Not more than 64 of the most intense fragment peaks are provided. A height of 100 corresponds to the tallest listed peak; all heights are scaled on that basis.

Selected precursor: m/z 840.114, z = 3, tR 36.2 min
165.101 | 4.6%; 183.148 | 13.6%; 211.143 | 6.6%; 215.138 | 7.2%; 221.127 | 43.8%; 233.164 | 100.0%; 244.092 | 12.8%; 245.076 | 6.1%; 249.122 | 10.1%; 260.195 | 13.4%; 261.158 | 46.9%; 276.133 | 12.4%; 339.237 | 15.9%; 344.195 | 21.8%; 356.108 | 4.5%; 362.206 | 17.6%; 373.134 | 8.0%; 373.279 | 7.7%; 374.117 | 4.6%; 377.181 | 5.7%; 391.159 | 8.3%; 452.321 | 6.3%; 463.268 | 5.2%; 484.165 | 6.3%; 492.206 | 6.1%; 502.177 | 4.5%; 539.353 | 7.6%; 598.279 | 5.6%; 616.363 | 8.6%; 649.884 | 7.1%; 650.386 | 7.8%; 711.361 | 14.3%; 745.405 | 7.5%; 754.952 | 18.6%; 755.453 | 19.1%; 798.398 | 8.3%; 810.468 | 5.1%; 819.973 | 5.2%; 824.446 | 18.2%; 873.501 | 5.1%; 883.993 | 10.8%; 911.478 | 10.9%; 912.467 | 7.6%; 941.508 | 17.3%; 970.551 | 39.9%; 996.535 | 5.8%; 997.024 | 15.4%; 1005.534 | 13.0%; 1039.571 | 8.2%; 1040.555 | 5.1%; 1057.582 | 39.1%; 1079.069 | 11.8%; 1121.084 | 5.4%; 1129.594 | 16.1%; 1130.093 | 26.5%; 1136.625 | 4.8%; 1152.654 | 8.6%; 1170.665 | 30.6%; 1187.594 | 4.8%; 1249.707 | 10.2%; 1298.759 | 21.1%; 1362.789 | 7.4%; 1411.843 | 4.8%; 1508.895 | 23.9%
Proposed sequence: FLTFQDEEPIKLSPKENELLK
Confidence: 0.99
Lower-ranked matches: n/a
Modified residues: none; Intensity explained: 89%; From protein: Two component transcriptional regulator, winged helix family (Fjoh_3460, A5FEA3); Species: Flavobacterium johnsoniae; Neutral mass: 2517.320 Da; Order not shown by the fragments: F1-L2, N17-E18, L20-K21
Assignments: 260.195 [y2]; 373.279 [y3]; 616.363 [y5]; 745.405 [y6]; 873.501 [y7]; 970.551 [y8]; 1057.582 [y9]; 1170.665 [y10]; 1298.759 [y11]; 649.884 [y11(2+)]; 1411.843 [y12]; 1508.895 [y13]; 754.952 [y13(2+)]; 883.993 [y15(2+)]; 941.508 [y16(2+)]; 1005.534 [y17(2+)]; 1079.069 [y18(2+)]; 1129.594 [y19(2+)]; 261.158 [b2]; 362.206 [b3]; 1039.571 [y9-H2O]; 1040.555 [y9-NH3]; 1152.654 [y10-H2O]; 810.468 [y14-H2O(2+)]; 996.535 [y17-H2O(2+)]; 997.024 [y17-NH3(2+)]; 344.195 [b3-H2O]; 233.164 [a2]; 183.148 [int. PI-CO]; 211.143 [int. PI]; 215.138 [int. LT]; 221.127 [int. TF-CO]; 244.092 [int. QD]; 245.076 [int. DE]; 249.122 [int. TF]; 276.133 [int. FQ]; 339.237 [int. PIK]; 356.108 [int. DEE-H2O]; 373.134 [int. QDE]; 374.117 [int. DEE]; 377.181 [int. TFQ]; 391.159 [int. FQD]; 452.321 [int. PIKL]; 492.206 [int. TFQD]; 502.177 [int. QDEE]; 539.353 [int. PIKLS]; 598.279 [int. PKENE]; 711.361 [int. PKENEL]; 650.386 [y11(2+) iso1]; 755.453 [y13(2+) iso1]; 1130.093 [y19(2+) iso1]

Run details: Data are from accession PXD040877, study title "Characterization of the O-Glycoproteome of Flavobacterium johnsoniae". Organism of origin: Flavobacterium johnsoniae UW101. enzyme=trypsin. Measurements were performed with Orbitrap Fusion Lumos as the instrument.